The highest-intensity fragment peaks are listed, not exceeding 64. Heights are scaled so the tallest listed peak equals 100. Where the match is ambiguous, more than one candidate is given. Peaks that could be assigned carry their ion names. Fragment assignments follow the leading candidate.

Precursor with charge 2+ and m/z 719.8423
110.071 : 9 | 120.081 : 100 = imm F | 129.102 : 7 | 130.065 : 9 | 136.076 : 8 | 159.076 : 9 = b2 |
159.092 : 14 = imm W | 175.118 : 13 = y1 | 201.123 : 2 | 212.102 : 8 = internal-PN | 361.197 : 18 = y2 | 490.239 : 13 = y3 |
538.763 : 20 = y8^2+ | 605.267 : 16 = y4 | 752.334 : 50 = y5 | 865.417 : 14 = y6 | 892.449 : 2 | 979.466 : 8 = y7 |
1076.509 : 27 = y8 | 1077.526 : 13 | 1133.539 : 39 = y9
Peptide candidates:
  TGFGPNLFDEWR | 99%
Modifications: none | Chemical formula: C67H91N17O19 | Precursor error: +1.6 ppm | Matched intensity: 87% | Cleavages seen: 10 of 11 | Protein match: 3-isopropylmalate dehydratase small subunit (leuD, Q88LE7) | Residues: 36-47 | Residues the ladder does not order: T1-G2

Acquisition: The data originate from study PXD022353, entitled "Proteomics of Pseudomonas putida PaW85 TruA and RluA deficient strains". Taxon: Pseudomonas putida KT2440. Experimental condition: strain: PaW85 (KT2440 isogenic); material: whole cells; genotype: wild type; medium: M9 glucose + casamino acids; time: mid-log phase. The peptides come from proteins digested with trypsin. The instrument used was LTQ Orbitrap XL.